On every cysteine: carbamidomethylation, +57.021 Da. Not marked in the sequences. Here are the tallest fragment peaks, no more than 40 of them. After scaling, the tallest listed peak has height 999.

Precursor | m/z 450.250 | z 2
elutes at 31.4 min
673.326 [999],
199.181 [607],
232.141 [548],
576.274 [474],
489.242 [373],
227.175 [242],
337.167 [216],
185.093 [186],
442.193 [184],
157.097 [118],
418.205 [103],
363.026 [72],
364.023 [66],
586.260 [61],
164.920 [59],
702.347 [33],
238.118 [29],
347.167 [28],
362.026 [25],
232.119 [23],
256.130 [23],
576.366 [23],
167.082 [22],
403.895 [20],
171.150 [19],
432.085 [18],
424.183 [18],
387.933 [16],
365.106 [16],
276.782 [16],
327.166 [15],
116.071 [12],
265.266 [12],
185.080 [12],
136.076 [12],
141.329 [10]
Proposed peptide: LLPSAADGR
Conf.: 99%
Molecular formula: C38H66N12O13
Calculated monoisotopic mass: 898.4872 Da
Protein's organism: Homo sapiens
Residues the ladder does not order: G8-R9
What each peak is:
157.097 → PS-CO internal
167.082 → PS-H2O internal
185.093 → PS internal
199.181 → a2
227.175 → b2
232.141 → y2
238.118 → PSA-H2O internal
256.130 → PSA internal
327.166 → PSAA internal
337.167 → y7^2
347.167 → y3
418.205 → y4
442.193 → PSAAD internal
489.242 → y5
576.274 → y6
673.326 → y7

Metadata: The sample derives from Homo sapiens. Fragmentation = HCD.